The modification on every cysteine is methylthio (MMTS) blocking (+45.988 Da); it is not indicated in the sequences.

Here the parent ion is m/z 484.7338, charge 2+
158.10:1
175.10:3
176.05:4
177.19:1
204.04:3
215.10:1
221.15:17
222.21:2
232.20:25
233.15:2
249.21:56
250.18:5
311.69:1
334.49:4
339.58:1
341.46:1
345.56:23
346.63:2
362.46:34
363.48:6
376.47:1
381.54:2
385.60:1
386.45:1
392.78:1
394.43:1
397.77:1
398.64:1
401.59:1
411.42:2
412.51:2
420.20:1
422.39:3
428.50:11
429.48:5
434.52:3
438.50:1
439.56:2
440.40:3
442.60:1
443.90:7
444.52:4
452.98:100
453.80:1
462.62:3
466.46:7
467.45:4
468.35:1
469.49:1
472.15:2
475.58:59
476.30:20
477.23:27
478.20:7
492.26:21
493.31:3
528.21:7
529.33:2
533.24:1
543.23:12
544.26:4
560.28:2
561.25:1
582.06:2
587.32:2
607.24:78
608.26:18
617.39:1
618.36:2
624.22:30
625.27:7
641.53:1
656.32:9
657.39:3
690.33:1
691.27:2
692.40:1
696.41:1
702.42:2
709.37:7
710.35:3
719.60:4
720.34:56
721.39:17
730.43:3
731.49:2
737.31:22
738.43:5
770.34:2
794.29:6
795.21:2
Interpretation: (-17.03)-QHLDM(+15.99)IGR, probability 99%
PTMs: cyclisation to pyroglutamate on the N-terminus and oxidation on M5
Molecular formula: C40H65N13O13S
Calculated monoisotopic mass: 967.4546 Da
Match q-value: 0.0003
Source protein: Myofilin (BEMITA_LOCUS5618, A0A9P0AAH1)
Residues: 5-12
Protein's organism: Bemisia tabaci
Measured neutral mass: 967.453 Da
Order taken from the database: Q1-H2
Interpreted peaks:
175.10 → y1
232.20 → y2
492.26 → y4
607.24 → y5
720.34 → y6
249.21 → b2
477.23 → b4
624.22 → b5
737.31 → b6
794.29 → b7
221.15 → a2
709.37 → a6
475.58 → p-H2O(2+)
478.20 → b4 iso1
493.31 → y4 iso1
608.26 → y5 iso1
625.27 → b5 iso1
721.39 → y6 iso1
738.43 → b6 iso1
795.21 → b7 iso1

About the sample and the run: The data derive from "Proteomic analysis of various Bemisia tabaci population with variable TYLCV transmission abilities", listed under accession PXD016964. The sample derives from Bemisia tabaci. Sample details: material: whole adult insects; medium: cotton seedlings. Digest: trypsin. Data were collected on LTQ Orbitrap Velos. Fragments were measured at unit resolution, so match them within 0.5 m/z.